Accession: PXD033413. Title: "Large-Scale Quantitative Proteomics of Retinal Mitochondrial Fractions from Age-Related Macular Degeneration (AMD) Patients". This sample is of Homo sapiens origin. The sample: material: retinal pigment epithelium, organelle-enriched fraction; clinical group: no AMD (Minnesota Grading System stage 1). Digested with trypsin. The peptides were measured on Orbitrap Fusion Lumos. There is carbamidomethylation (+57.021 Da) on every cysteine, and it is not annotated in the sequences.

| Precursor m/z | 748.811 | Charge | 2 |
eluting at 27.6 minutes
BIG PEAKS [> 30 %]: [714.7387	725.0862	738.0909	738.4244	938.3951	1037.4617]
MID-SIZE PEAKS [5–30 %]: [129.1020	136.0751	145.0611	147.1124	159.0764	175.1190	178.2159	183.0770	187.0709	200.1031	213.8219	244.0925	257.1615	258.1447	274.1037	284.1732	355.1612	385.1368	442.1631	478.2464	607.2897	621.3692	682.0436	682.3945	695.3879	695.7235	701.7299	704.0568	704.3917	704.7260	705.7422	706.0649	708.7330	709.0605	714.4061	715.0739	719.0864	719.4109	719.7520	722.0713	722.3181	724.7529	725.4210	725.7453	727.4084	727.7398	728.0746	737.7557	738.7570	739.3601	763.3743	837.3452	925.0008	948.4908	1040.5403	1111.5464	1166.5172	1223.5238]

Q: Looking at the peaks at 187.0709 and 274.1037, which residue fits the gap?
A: The gap is 87.0328, which matches serine (S), residue mass 87.0320.

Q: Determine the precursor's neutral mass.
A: 1495.607 Da, the result of (m/z minus 1.00728) times 2.

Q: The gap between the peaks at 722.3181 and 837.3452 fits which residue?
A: Subtraction gives 115.0271, which matches the residue mass of aspartate (D) (115.0269).

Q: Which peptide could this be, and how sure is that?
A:
1. GESGEVTDDEMATR, near certain, 99%

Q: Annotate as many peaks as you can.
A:
175.1190,y1
478.2464,y4
607.2897,y5
722.3181,y6
837.3452,y7
938.3951,y8
1037.4617,y9
1166.5172,y10
1223.5238,y11
187.0709,b2
274.1037,b3
442.1631,b5-H2O
159.0764,a2

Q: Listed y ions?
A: y1, y4, y5, y6, y7, y8, y9, y10 and y11.

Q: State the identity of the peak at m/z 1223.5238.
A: m/z 1223.5238 is identified as y11, representing the last 11 residues (GEVTDDEMATR), charge 1+.